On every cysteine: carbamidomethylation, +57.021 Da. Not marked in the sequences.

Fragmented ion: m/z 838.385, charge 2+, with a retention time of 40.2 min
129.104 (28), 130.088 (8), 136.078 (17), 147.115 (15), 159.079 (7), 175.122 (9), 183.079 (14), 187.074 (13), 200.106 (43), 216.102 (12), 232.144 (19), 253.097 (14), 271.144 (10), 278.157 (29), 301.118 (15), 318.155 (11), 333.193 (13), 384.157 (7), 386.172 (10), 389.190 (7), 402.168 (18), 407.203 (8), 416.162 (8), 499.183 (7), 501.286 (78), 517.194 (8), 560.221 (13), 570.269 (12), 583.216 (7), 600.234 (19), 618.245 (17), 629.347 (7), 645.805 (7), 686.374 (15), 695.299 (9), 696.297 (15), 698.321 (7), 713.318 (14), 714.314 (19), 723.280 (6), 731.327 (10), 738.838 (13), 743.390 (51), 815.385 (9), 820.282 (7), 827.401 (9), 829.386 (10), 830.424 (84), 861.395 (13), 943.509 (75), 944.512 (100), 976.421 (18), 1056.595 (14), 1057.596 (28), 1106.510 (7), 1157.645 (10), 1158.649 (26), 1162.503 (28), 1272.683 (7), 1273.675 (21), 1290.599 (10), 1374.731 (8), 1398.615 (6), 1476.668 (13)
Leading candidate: AQADKWDYQYEMK - 99%
Elemental formula: C75H106N18O24S | Calculated mass: 1674.7348 Da | Backbone bonds with an ion: 11 of 12 | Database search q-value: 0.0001 | Organism: Brochothrix thermosphacta | Precursor neutral mass: 1674.755 Da
Fragment matches:
- y1-H2O, 129.104
- y1-NH3, 130.088
- imm Y, 136.078
- y1, 147.115
- b2-NH3, 183.079
- b2, 200.106
- b3, 271.144
- y2, 278.157
- b4, 386.172
- y3-H2O, 389.190
- y3, 407.203
- y4, 570.269
- y9++, 645.805
- y5, 698.321
- y11++, 738.838
- b7, 815.385
- precursor-H2O++, 829.386
- y6, 861.395
- y7, 976.421
- b9, 1106.510
- y8, 1162.503
- y9, 1290.599
- b11, 1398.615
- y11, 1476.668

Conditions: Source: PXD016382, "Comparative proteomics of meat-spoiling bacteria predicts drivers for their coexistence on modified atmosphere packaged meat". The sample: material: bacterial cells; medium: meat simulation medium; time: exponential growth phase. Digestion was done with trypsin. The fragmentation method was HCD, and the measurements were made on Q Exactive HF-X.